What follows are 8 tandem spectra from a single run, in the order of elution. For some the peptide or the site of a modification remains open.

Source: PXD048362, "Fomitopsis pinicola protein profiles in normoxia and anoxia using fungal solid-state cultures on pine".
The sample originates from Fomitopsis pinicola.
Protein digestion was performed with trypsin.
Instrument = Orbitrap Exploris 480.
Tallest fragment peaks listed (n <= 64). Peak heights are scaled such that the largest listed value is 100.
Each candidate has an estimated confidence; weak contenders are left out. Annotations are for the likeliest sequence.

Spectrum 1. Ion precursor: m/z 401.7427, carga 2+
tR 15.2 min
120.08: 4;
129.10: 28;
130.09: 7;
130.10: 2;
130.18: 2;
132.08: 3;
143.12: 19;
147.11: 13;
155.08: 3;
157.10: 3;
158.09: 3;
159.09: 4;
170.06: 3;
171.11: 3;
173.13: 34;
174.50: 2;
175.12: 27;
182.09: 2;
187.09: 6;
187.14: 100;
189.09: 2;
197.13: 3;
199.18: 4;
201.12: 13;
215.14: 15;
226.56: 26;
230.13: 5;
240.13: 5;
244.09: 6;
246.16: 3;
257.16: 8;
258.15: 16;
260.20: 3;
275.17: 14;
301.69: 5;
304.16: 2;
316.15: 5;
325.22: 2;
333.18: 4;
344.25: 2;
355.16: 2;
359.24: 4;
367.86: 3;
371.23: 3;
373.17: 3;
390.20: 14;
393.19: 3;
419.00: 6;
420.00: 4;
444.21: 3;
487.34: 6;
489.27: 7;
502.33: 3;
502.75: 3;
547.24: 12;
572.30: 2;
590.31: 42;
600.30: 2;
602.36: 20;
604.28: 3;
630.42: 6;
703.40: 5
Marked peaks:
158.09  y1-NH3
173.13  a2
175.12  y1
201.12  b2
246.16  y2
301.69  y5++
316.15  b3
359.24  y3
487.34  y4
602.36  y5
Peptide candidates:
1. SLDKLAR (0.65)
Apparently also in the isolation window: TLTVDQK, 2+, precursor 402.73. Ions: y1 147.11, b2 215.14, y2 275.17, y3 390.20, y4 489.27, y5 590.31, y6 703.40

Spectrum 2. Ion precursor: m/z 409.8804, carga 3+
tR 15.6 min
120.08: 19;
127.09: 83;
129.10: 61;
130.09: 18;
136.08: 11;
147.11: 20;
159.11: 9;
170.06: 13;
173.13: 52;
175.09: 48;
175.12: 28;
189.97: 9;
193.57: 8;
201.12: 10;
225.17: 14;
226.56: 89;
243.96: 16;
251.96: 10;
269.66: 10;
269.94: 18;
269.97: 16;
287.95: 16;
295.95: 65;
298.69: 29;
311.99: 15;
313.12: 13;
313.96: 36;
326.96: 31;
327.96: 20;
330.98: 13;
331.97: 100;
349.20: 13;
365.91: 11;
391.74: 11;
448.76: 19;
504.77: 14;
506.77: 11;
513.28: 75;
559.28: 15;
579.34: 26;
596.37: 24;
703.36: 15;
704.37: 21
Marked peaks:
175.09  a2
175.12  y1
298.69  y5++
391.74  y7++
448.76  y8++
504.77  y9-NH3++
513.28  y9++
579.34  y5-NH3
596.37  y5
Peptide candidates:
1. AMENSVPARPR (0.90)
Error: +0.3 ppm; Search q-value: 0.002

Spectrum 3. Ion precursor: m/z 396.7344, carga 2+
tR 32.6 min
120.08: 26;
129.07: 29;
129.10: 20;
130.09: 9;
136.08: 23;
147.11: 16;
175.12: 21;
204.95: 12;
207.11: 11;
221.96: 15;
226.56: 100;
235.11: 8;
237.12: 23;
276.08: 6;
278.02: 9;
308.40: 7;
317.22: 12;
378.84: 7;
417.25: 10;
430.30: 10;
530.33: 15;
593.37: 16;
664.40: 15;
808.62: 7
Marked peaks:
129.07  b2
129.10  y1-H2O
130.09  y1-NH3
136.08  imm Y
147.11  y1
317.22  y3
430.30  y4
593.37  y5
664.40  y6
Peptide candidates:
1. GAAYLGIK (0.95)
Error: +0.1 ppm; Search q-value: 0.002

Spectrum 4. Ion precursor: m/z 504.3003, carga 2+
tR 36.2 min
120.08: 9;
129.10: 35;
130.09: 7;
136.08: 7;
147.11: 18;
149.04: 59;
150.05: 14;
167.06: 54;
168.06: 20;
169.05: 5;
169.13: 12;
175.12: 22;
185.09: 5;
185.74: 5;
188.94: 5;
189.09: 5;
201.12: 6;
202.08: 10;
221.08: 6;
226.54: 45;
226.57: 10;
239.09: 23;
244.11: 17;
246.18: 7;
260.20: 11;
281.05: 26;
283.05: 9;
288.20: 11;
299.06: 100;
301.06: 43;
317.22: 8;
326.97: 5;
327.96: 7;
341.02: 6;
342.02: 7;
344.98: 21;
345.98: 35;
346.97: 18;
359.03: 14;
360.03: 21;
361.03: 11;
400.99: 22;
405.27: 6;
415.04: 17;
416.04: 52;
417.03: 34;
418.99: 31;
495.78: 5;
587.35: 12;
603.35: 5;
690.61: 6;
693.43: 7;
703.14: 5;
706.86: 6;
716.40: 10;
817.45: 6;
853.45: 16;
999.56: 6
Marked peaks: none made
Peptide candidates: not identified

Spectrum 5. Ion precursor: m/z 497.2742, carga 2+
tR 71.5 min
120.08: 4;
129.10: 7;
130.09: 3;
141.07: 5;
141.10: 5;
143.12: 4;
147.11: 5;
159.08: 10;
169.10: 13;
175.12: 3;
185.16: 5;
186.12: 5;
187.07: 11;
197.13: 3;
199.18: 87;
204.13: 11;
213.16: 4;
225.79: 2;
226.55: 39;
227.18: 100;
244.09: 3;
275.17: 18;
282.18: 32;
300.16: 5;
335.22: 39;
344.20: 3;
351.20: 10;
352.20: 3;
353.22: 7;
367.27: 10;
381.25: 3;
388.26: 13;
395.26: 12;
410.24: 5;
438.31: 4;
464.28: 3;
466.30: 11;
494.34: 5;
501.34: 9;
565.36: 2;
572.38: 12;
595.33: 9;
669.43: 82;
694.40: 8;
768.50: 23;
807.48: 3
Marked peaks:
120.08  imm F
129.10  y1-H2O
130.09  y1-NH3
147.11  y1
159.08  a2
186.12  y2-H2O
187.07  b2
204.13  y2
300.16  b3
351.20  y3
464.28  y4
595.33  y5
694.40  y6
807.48  y7
Peptide candidates:
1. GELVMIFGK (0.90)
Error: -2.7 ppm; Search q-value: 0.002
Apparently also in the isolation window: LLVPALIAGK, 2+, precursor 497.84. Ions: b2 227.18, y3 275.17, y4 388.26, b5 494.34, y5 501.34, y6 572.38, y7 669.43, y8 768.50

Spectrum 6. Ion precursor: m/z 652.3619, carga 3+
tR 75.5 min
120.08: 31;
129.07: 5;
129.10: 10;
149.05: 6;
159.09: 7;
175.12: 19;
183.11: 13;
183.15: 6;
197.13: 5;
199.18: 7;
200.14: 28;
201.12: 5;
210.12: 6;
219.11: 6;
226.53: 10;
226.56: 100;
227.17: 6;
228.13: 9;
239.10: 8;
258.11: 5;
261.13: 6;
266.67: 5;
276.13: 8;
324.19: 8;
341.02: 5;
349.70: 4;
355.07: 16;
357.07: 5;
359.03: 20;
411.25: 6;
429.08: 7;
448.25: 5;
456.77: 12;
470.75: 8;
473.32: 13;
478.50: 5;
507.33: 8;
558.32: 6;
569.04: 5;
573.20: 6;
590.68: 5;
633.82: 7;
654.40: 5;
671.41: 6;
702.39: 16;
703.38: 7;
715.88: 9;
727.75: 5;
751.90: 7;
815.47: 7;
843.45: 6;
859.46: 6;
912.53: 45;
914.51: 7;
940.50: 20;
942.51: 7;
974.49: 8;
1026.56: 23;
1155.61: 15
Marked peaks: none made
Peptide candidates: none found

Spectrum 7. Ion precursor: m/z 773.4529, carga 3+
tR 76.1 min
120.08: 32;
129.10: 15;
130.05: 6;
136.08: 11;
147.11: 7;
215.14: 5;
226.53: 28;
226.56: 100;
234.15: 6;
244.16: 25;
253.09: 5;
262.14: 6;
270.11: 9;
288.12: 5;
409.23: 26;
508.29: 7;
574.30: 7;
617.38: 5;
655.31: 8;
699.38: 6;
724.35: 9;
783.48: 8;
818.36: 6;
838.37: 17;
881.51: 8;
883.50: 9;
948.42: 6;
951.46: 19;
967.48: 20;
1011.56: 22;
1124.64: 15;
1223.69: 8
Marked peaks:
120.08  b2-NH3++
129.10  y1-H2O
147.11  y1
244.16  y2
783.48  b7
881.51  y8
1124.64  y10
Peptide candidates:
1. VREIATILGQLDKPIDVNVPK (0.90)
Error: -0.0 ppm; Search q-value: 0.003

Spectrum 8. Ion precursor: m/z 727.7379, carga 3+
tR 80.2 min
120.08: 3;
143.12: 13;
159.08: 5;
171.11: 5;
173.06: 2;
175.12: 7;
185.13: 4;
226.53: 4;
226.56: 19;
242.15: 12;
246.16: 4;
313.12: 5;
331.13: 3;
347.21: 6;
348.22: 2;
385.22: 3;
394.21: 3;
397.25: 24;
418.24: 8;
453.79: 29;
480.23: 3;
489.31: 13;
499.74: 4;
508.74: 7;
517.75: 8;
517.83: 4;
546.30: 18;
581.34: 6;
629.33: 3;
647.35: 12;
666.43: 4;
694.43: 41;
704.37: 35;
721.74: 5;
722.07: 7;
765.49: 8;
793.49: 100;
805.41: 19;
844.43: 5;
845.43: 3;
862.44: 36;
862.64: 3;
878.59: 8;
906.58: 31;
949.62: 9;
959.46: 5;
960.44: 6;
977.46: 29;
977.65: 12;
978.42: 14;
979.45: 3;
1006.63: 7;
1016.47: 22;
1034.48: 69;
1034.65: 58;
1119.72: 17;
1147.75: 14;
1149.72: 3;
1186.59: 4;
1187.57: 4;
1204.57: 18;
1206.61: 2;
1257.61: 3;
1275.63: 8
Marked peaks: none made
Peptide candidates: unknown